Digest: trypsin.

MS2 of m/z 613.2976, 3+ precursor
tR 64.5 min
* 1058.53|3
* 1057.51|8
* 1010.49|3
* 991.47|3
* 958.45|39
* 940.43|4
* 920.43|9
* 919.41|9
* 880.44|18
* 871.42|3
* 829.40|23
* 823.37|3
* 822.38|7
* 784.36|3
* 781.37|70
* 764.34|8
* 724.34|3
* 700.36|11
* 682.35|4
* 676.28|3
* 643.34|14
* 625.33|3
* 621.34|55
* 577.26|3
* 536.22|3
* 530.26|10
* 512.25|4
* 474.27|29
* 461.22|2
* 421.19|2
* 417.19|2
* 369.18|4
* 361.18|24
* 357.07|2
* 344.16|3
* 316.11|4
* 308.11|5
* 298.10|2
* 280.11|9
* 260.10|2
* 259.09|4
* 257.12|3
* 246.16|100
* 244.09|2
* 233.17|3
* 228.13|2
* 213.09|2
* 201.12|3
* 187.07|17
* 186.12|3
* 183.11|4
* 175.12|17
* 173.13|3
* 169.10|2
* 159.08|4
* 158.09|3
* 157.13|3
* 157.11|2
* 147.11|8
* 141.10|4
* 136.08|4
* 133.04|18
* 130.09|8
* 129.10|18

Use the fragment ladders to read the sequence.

The uncharged mass of the precursor at m/z 613.2976 (3+) is 1836.871 Da.

For the y series, read from the C-terminus and start from water plus a proton (19.018):
y1 175.12: +156.10 = R
y2 246.16: +71.04 = A
y3 361.18: +115.02 = D
y4 474.27: +113.09 = L/I
y5 621.34: +147.07 = F
y6 781.37: +160.03 = C(+57.02)
y7 880.44: +99.07 = V
Beyond the last y ion, up to the whole peptide (MH+): 957.44 = a stretch that the mass alone does not identify

b ions: N-terminus first, starting mass one proton (1.007):
b(n) 530.26: +529.25 = a stretch that the mass alone does not identify
b(n) 643.34: +113.08 = L/I
b(n) 700.36: +57.02 = G
b(n) 829.40: +129.04 = E
b(n) 958.45: +129.05 = E
b(n) 1057.51: +99.06 = V

Partial sequence: <gap 529.25>LGEEVC[Carbamidomethyl]FLDAR. Leu and Ile weigh the same, so both are written L.

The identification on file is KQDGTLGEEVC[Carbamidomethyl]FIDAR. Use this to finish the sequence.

- KQDGT: calculated 529.250, observed 529.25
Peptide mass: 1836.868 Da (calculated).

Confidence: 99%
Fragment assignments: 175.12 is y1 | 246.16 is y2 | 361.18 is y3 | 474.27 is y4 | 621.34 is y5 | 781.37 is y6 | 880.44 is y7 | 530.26 is b5 | 643.34 is b6 | 700.36 is b7 | 829.40 is b8 | 958.45 is b9 | 1057.51 is b10 | 157.11 is y1-H2O | 158.09 is y1-NH3 | 344.16 is y3-NH3 | 764.34 is y6-NH3 | 991.47 is y8-H2O | 512.25 is b5-H2O | 625.33 is b6-H2O | 682.35 is b7-H2O | 940.43 is b9-H2O | 823.37 is b15-H2O++ | 159.08 is internal GT | 187.07 is internal GE | 244.09 is internal QD | 259.09 is internal EE | 260.10 is internal VC[Carbamidomethyl] | 280.11 is internal C[Carbamidomethyl]F-CO | 298.10 is internal GEE-H2O | 308.11 is internal C[Carbamidomethyl]F | 316.11 is internal GEE | 421.19 is internal C[Carbamidomethyl]FI | 536.22 is internal EVC[Carbamidomethyl]F | 133.04 is imm(C(cam))